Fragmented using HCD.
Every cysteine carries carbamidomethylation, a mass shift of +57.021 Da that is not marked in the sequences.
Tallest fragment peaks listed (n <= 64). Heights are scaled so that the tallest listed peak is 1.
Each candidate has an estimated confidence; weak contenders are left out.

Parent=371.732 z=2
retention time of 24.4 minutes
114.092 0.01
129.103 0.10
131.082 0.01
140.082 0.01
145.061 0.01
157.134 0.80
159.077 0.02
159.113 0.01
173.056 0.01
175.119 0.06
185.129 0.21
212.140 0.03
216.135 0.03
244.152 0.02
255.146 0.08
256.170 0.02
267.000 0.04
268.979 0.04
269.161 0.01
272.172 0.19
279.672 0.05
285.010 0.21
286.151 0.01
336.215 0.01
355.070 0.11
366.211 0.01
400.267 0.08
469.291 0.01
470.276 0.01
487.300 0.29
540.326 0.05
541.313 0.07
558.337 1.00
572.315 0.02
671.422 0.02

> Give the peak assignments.
- 175.119: y1 +R
- 272.172: y2 +P
- 400.267: y3 +K
- 487.300: y4 +S
- 244.152: y4^2+
- 558.337: y5 +A
- 279.672: y5^2+
- 671.422: y6 +I
- 336.215: y6^2+
- 185.129: b2 +AI
- 255.146: y2-NH3
- 469.291: y4-H2O
- 470.276: y4-NH3
- 540.326: y5-H2O
- 541.313: y5-NH3
- 157.134: a2
- 131.082: internal AS-CO
- 159.077: internal AS
- 216.135: internal SK

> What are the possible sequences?
AIASKPR
Certainty: 0.99

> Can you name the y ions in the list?
y1, y2, y3, y4, y5 and y6.